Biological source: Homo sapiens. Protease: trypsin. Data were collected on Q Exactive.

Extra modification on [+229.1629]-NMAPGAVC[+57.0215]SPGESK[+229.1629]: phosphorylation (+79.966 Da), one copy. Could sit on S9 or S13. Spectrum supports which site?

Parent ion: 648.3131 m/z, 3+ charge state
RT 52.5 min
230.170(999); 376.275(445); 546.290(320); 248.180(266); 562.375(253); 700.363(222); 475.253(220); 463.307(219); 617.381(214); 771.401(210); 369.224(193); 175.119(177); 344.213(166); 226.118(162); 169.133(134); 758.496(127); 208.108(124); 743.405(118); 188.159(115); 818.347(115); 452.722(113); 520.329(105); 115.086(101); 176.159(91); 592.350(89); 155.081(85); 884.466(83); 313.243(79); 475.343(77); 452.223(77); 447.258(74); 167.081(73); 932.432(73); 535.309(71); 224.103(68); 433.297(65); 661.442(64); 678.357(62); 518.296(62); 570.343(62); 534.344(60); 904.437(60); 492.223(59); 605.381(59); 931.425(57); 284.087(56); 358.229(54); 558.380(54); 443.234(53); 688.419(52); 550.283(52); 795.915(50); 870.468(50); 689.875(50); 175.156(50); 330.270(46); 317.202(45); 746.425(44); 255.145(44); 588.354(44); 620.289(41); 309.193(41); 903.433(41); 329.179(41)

It sits on S9: [+229.1629]-NMAPGAVC[+57.0215]S[+79.9663]PGESK[+229.1629]. Checked against y2 at 463.307, y3 at 592.350 and y5 at 746.425: S9 fits, no fit for S13.

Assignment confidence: almost certain
Fragment matches: 226.118 [internal APG], 230.170 [tag ion], 344.213 [b1], 376.275 [y1], 447.258 [a2], 463.307 [y2], 475.253 [b2], 518.296 [a3], 546.290 [b3], 592.350 [y3], 700.363 [b5], 743.405 [a6], 746.425 [y5], 771.401 [b6], 870.468 [b7]